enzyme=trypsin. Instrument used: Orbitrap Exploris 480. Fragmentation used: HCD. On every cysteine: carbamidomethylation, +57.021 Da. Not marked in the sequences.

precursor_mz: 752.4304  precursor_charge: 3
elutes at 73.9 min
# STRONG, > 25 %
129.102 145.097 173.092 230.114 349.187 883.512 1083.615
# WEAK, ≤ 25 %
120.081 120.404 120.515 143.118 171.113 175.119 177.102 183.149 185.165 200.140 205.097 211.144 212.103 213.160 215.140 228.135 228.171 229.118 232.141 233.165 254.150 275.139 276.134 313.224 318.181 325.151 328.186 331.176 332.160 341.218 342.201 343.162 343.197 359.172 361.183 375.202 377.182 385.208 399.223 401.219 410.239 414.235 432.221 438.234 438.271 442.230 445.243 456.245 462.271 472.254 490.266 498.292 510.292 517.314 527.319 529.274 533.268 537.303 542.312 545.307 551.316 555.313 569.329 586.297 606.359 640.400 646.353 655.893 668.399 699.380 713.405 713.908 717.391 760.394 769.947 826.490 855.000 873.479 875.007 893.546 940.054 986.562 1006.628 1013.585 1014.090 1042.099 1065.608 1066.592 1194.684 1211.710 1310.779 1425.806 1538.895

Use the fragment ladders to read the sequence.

Taking the precursor at m/z 752.4304 with its charge of 3+, we get a neutral mass of 2254.269 Da.

y fragments, read from the C-terminus, starting with one water and one proton (19.018):
y1 175.119: +156.101 = R
y2 232.141: +57.022 = G
y3 361.183: +129.042 = E
y4 432.221: +71.038 = A
y5 533.268: +101.047 = T
y6 646.353: +113.085 = L/I
y7 760.394: +114.041 = N
y8 873.479: +113.085 = L/I
y9 986.562: +113.083 = L/I
y10 1083.615: +97.053 = P
y11 1211.710: +128.095 = K
y12 1310.779: +99.069 = V
y13 1425.806: +115.027 = D
y14 1538.895: +113.089 = L/I
What is left from the last y ion to MH+: 716.38 = a gap, not read here

b series read N-terminus first; origin at a proton (1.007):
b2 173.092: +172.085 = a gap that could be A + T
b3 230.114: +57.022 = G
b4 377.182: +147.068 = F
b5 490.266: +113.084 = L/I
b? 717.391: +227.125 = a gap that could be A + R, or L/I + N, or Q + V

Combined: {172.085}GFL{227.125}LDVKPLLNLTAEGR. These steps give only the mass of each gap. Each L may be isoleucine.

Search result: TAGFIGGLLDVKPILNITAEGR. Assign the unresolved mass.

172.085 = TA (calculated 172.085)
227.125 = GGL (calculated 227.127)
The peptide's calculated mass is 2254.269 Da.

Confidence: confident, 99%
What each peak is:
m/z 1083.615: y10
m/z 145.097: a2
m/z 883.512: y17(2+)
m/z 230.114: b3
m/z 173.092: b2
m/z 349.187: a4
m/z 1211.710: y11
m/z 940.054: y18(2+)
m/z 377.182: b4
m/z 120.081: immonium F
m/z 1042.099: y20(2+)
m/z 533.268: y5
m/z 760.394: y7
m/z 228.135: internal-LN
m/z 873.479: y8
m/z 606.359: y11(2+)
m/z 1310.779: y12
m/z 177.102: internal-GF-28
m/z 1425.806: y13
m/z 232.141: y2
m/z 542.312: y10(2+)
m/z 769.947: y14(2+)
m/z 341.218: internal-ILN
m/z 432.221: y4
m/z 855.000: y16(2+)
m/z 342.201: internal-LLD
m/z 646.353: y6
m/z 655.893: y12(2+)
m/z 228.171: internal-VK
m/z 462.271: a5
m/z 276.134: internal-AGF
m/z 205.097: internal-GF
m/z 986.562: y9
m/z 359.172: b4-18
m/z 399.223: internal-GLLD
m/z 1538.895: y14
m/z 490.266: b5
m/z 229.118: internal-LD
m/z 713.908: y13(2+) isotope
m/z 183.149: internal-PI-28
m/z 211.144: internal-PI
m/z 713.405: y13(2+)
m/z 212.103: b3-18
m/z 1066.592: y10-17
m/z 472.254: b5-18
m/z 1014.090: y19(2+) isotope
m/z 171.113: internal-IG
m/z 318.181: internal-GFI
m/z 343.197: internal-DVK
m/z 438.271: internal-PILN
m/z 175.119: y1
m/z 215.140: internal-IT
m/z 586.297: b7-18
m/z 361.183: y3
m/z 529.274: b6-18
m/z 1013.585: y19(2+)
m/z 717.391: b8
m/z 328.186: internal-LDV
m/z 375.202: internal-GFIG
m/z 1065.608: y10-18
m/z 875.007: y17-17(2+)
m/z 143.118: internal-IG-28
m/z 200.140: internal-LN-28
m/z 1194.684: y11-17
m/z 699.380: b8-18
m/z 826.490: y15(2+)